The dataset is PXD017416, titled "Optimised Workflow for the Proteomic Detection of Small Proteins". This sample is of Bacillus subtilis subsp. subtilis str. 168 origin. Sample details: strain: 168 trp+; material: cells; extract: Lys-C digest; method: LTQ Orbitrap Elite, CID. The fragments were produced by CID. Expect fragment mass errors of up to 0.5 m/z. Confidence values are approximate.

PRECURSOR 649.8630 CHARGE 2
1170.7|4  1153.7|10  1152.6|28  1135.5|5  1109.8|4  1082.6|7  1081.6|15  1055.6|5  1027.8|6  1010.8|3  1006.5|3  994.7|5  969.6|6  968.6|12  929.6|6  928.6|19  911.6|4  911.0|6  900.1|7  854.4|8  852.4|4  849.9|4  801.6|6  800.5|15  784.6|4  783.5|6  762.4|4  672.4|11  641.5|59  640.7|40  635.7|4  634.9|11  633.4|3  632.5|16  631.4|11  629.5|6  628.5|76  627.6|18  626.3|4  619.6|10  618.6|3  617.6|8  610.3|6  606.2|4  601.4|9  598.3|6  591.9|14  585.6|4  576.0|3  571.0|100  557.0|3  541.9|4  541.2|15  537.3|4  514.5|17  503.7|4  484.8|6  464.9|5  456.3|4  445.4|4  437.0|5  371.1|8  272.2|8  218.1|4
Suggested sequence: [Carbamyl]-DIVQQARNLAK
Chance of being right: 85%
Modified residues: carbamylation on the N-terminus | Chemical formula: C54H95N19O18 | Theoretical neutral mass: 1297.7102 Da | Precursor mass error: +0.9 ppm | From protein: Uncharacterized protein YmcA (ymcA, O31779) | Measured neutral mass: 1297.711 Da
Peaks accounted for: 218.1 is y2 | 272.2 is b2 | 371.1 is b3 | 445.4 is y4 | 464.9 is y8^2+ | 514.5 is y9^2+ | 571.0 is y10^2+ | 601.4 is y5 | 610.3 is b5-NH3 | 640.7 is precursor-H2O^2+ | 672.4 is y6 | 783.5 is y7-NH3 | 800.5 is y7 | 801.6 is y7 isotope | 854.4 is b7 | 928.6 is y8 | 929.6 is y8 isotope | 968.6 is b8 | 969.6 is b8 isotope | 1081.6 is b9 | 1082.6 is b9 isotope | 1135.5 is b10-NH3 | 1152.6 is b10 | 1153.7 is b10 isotope